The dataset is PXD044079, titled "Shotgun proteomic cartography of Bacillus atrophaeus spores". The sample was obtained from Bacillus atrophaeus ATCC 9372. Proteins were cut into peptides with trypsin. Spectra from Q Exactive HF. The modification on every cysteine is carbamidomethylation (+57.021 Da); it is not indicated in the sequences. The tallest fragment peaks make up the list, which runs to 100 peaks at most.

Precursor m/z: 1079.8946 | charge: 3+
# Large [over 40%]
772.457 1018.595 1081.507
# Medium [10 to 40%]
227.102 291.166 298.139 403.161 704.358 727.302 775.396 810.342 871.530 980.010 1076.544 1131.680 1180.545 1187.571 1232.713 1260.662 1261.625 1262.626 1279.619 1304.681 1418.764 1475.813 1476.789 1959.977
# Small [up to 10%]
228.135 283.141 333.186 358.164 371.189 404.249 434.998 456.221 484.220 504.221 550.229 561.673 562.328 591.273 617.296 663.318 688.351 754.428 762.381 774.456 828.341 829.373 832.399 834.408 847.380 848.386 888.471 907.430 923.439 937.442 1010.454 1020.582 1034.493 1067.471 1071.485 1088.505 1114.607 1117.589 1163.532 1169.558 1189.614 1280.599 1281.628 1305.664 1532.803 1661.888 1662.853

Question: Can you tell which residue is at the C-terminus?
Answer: Residue: lysine (K).

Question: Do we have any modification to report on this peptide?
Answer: Yes, specifically oxidation on M2.

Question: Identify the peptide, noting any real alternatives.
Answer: VM[Oxidation]QELTEYGLVPEAWGGETIFVPLSALSGK
Match confidence: probable

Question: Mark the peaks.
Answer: 291.166 y3, 404.249 y4, 562.328 y6, 772.457 y8, 871.530 y9, 1018.595 y10, 1131.680 y11, 1232.713 y12, 1418.764 y14, 1475.813 y15, 1661.888 y16, 980.010 y19(2+), 1114.607 y22(2+), 1260.662 y24(2+), 504.221 b4, 617.296 b5, 847.380 b7, 1010.454 b8, 1067.471 b9, 1180.545 b10, 1279.619 b11, 829.373 b7-H2O, 1163.532 b10-NH3, 1261.625 b11-H2O, 227.102 internal PE, 298.139 internal PEA, 371.189 internal QEL, 484.220 internal PEAW, 848.386 b7 13C, 1262.626 b11-H2O 13C

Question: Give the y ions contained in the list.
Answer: y3, y4, y6, y8, y9, y10, y11, y12, y14, y15, y16, y19, y22 and y24.

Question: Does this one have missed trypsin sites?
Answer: None were missed.